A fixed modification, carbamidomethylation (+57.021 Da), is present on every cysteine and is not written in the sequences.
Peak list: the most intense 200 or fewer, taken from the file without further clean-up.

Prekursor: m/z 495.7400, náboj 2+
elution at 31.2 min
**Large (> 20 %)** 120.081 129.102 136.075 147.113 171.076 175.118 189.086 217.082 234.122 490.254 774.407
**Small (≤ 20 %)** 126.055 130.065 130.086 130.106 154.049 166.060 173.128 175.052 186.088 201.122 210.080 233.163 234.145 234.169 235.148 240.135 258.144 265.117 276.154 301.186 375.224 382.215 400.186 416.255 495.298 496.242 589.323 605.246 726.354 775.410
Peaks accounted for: 147.11 is y1; 276.15 is y2; 375.22 is y3; 490.25 is y4; 589.32 is y5; 774.41 is y7; 217.08 is b2; 129.10 is y1-H2O; 130.09 is y1-NH3; 258.14 is y2-H2O; 189.09 is a2; 400.19 is internal GQVD; 130.11 is y1-H2O M+1; 775.41 is y7 M+1
Best match: SEGQVDVEK
Confidence in the match: very strong, 99%
Competing matches: none
PTMs: none
Chemical formula: C40H67N11O18
Theoretical neutral mass: 989.4666 Da
Matched intensity: 51%
Backbone bonds with an ion: 6 of 8
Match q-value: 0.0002
Residues the ladder does not order: S1-E2, G3-Q4

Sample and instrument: In terms of species, the sample is from Rattus norvegicus. The study asks how sympathetic neurons affect cardiomyocyte network dynamics and conduction, using neonatal rat cardiomyocyte monocultures and sympathetic stellate neuron–cardiomyocyte co-cultures. Label-free proteomics compared co-cultures with myocyte monocultures. Only the co-culture runs are in this set. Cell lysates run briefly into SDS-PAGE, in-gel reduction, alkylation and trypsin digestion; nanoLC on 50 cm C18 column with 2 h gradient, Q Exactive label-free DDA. Digestion was done with trypsin. The data come from Q Exactive.